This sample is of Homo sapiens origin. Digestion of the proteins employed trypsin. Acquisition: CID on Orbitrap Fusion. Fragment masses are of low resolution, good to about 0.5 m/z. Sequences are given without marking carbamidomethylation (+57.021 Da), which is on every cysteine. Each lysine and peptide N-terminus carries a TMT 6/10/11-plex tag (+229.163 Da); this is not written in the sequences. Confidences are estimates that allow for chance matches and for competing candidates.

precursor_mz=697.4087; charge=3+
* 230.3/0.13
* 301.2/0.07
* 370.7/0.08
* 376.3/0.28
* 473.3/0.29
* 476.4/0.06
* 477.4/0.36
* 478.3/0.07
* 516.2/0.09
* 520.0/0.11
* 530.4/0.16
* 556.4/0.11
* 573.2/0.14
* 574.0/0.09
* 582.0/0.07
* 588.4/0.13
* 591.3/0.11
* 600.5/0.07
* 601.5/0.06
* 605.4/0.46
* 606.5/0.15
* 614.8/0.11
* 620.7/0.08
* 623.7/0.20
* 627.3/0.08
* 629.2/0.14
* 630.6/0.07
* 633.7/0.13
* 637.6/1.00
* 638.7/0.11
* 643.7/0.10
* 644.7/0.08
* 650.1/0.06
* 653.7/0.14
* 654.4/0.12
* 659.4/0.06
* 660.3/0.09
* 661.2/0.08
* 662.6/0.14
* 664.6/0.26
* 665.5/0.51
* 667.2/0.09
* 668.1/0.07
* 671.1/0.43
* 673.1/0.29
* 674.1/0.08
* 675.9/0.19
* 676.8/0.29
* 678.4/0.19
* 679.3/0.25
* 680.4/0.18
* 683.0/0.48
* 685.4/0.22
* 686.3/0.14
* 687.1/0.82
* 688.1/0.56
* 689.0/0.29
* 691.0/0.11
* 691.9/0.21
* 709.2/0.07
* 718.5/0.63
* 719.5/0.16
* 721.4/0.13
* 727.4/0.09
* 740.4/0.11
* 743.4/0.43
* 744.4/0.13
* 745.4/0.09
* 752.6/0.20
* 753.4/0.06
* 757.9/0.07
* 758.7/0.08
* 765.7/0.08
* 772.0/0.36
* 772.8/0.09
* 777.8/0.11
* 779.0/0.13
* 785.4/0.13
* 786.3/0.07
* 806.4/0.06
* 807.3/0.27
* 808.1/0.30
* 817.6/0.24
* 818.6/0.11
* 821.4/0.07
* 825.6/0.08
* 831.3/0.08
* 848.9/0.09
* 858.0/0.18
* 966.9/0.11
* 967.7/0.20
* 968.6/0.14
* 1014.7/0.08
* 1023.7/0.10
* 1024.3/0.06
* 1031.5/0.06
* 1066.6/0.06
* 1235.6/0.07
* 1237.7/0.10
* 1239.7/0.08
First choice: RFLEQQNQVLQTK (0.99)
Chemical formula: C87[13C]8H158N24[15N]2O26
Bonds covered: 7 of 12
Cleavage: one end was not made by the enzyme
Peak assignments: {"376.3": "y1", "473.3": "y6(2+)", "477.4": "y2", "478.3": "y2 iso1", "530.4": "y7(2+)", "573.2": "b7(2+)", "588.4": "y3-NH3", "605.4": "y3", "606.5": "y3 iso1", "637.6": "b8(2+)", "687.1": "b9(2+)", "718.5": "y4", "719.5": "y4 iso1", "743.4": "b10(2+)", "817.6": "y5", "818.6": "y5 iso1", "858.0": "b12(2+)", "1031.5": "b6"}